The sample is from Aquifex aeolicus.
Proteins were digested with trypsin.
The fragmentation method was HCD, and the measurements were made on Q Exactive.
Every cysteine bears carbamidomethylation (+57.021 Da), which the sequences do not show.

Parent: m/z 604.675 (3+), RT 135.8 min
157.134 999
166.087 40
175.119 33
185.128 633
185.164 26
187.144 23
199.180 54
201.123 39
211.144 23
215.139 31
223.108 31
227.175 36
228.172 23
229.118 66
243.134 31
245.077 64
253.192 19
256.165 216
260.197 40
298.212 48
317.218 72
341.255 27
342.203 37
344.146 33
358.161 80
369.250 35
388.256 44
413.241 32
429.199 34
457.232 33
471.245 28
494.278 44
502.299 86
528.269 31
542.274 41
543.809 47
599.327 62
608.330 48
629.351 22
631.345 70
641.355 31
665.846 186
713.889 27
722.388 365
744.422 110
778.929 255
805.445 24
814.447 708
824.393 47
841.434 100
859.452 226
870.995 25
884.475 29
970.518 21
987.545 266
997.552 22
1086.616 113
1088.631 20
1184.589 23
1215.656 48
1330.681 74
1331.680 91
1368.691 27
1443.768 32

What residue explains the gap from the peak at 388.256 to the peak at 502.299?
The interval measures 114.043 and matches asparagine (N), residue mass 114.043.

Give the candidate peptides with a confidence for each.
- ALALLDEVKDLENAGIK (99%)

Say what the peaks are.
m/z 157.134: a2
m/z 814.447: y15^2
m/z 185.128: b2
m/z 722.388: y13^2
m/z 987.545: y9
m/z 778.929: y14^2
m/z 859.452: y8
m/z 256.165: b3
m/z 665.846: y12^2
m/z 1086.616: y10
m/z 744.422: y7
m/z 841.434: y8-H2O
m/z 1331.680: y12 M+1
m/z 502.299: y5
m/z 358.161: LDE internal
m/z 1330.681: y12
m/z 317.218: y3
m/z 631.345: y6
m/z 229.118: LD internal
m/z 245.077: DE internal
m/z 599.327: y11-H2O^2
m/z 199.180: LL-CO internal
m/z 608.330: y11^2
m/z 1215.656: y11
m/z 298.212: LAL internal
m/z 543.809: y10^2
m/z 388.256: y4
m/z 494.278: y9^2
m/z 260.197: y2
m/z 201.123: LD-CO internal
m/z 342.203: LLD internal
m/z 227.175: LL internal
m/z 369.250: b4
m/z 457.232: LDEV internal
m/z 344.146: DEV internal
m/z 413.241: ALLD internal
m/z 1443.768: y13
m/z 215.139: LE-CO internal
m/z 243.134: LE internal
m/z 471.245: LLDE internal
m/z 341.255: a4
m/z 870.995: y16^2
m/z 805.445: y15-H2O^2
m/z 228.172: a3
m/z 970.518: y9-NH3

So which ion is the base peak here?
The peak at m/z 157.134 belongs to a2, i.e. the first 2 residues (AL), charge 1+, minus CO.

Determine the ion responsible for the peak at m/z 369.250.
At m/z 369.250: b4, corresponding to the first 4 residues (ALAL), charge 1+.

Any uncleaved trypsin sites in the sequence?
Yes, 1: after K9.